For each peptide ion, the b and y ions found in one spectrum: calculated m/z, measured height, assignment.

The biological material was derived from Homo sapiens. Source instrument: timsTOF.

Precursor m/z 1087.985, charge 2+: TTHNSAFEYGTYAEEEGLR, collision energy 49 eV
454.204=73 [b4] 541.237=71 [b5] 603.310=94 [y5] 612.274=89 [b6] 732.352=100 [y6]
759.342=63 [b7] 1051.448=42 [b9] 1124.522=69 [y10]

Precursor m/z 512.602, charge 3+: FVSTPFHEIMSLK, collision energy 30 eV
247.144=80 [b2] 334.176=49 [b3] 347.229=46 [y3] 429.231=100 [y7++] 502.765=71 [y8++]
532.277=26 [b5] 551.292=80 [y9++] 591.353=37 [y5] 601.816=29 [y10++] 645.332=42 [y11++]
720.396=29 [y6] 857.455=49 [y7] 945.446=42 [b8] 1004.523=40 [y8]

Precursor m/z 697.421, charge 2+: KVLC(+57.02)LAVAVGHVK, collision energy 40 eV
341.255=27 [b3] 383.240=36 [y3] 440.262=100 [y4] 501.285=32 [b4] 539.330=49 [y5]
610.367=66 [y6] 614.369=30 [b5] 685.407=77 [b6] 709.436=36 [y7] 780.473=43 [y8]
784.475=39 [b7] 855.512=32 [b8] 893.557=34 [y9] 954.581=48 [b9] 1011.602=40 [b10]
1053.587=42 [y10] 1166.671=57 [y11] 1265.740=37 [y12]

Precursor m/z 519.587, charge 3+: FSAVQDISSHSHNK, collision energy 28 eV
398.215=50 [y3] 455.230=69 [y8++] 576.773=89 [y10++] 622.306=40 [y5] 626.307=100 [y11++]
661.826=31 [y12++] 705.342=68 [y13++] 796.370=36 [y7] 909.454=44 [y8] 1024.481=26 [y9]
1152.539=35 [y10]

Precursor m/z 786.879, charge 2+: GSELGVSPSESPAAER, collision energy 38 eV
446.236=48 [y4] 543.277=70 [b6] 543.289=100 [y5] 630.309=83 [b7] 630.321=66 [y6]
727.362=58 [b8] 759.363=63 [y7] 846.395=70 [y8] 943.437=77 [b10] 1030.469=57 [b11]
1127.521=62 [b12]

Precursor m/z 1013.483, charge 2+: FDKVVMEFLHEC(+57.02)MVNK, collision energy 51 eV
391.198=58 [b3] 490.266=31 [b4] 589.334=26 [b5] 651.295=75 [y5] 1177.549=100 [y9]
1306.592=28 [y10]

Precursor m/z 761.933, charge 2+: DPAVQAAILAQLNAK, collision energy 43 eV
213.087=15 [b2] 284.124=100 [b3] 383.193=39 [b4] 445.277=42 [y4] 511.251=39 [b5]
573.336=49 [y5] 582.288=29 [b6] 644.373=51 [y6] 653.325=60 [b7] 757.457=39 [y7]
766.409=32 [b8] 870.541=38 [y8] 941.578=39 [y9] 1012.615=34 [y10] 1140.674=60 [y11]

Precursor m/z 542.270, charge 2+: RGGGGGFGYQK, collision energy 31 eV
275.171=53 [y2] 438.235=11 [y3] 442.216=16 [b6] 589.284=14 [b7] 642.325=10 [y5]
646.306=100 [b8] 809.369=45 [b9] 813.389=31 [y8] 927.432=39 [y10] 937.427=19 [b10]